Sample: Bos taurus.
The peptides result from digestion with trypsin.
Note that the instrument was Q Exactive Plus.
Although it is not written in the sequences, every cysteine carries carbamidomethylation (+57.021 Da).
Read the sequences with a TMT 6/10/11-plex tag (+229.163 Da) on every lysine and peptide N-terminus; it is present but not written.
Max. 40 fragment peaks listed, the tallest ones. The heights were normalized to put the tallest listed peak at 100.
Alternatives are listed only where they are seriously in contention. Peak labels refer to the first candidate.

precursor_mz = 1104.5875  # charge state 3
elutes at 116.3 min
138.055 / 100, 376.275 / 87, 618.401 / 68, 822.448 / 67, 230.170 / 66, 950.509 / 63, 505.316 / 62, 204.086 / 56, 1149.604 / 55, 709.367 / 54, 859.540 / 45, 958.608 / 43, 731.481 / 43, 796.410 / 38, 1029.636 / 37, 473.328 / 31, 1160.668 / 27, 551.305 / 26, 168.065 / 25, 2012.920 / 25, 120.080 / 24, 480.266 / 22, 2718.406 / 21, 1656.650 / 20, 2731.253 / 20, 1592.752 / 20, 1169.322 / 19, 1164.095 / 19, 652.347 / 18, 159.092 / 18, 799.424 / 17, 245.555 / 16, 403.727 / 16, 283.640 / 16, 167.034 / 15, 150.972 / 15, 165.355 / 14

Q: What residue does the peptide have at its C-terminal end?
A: Lysine, i.e. K.

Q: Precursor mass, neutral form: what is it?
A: 3310.741 Da, i.e. (m/z − 1.00728) × 3.

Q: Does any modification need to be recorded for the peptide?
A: Modified: yes (oxidation on M18).

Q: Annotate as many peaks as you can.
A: y1 at 376.28, y2 at 505.32, y3 at 618.40, y4 at 731.48, y5 at 859.54, y6 at 958.61, y7 at 1029.64, y8 at 1160.67, b2 at 480.27, b3 at 551.31, b4 at 652.35, b5 at 709.37, b6 at 822.45, b7 at 950.51, b9 at 1149.60, tag ion at 230.17

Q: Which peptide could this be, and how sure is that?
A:
#1 SYATGIQAQGGTNINDAM(+15.99)LMAVQLLEK (prob. 90%)
#2 SYATGIQAQGGTNINDAMLM(+15.99)AVQLLEK (prob. 10%)
The doubt is over which residue is modified.

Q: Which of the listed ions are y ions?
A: y1, y2, y3, y4, y5, y6, y7 and y8.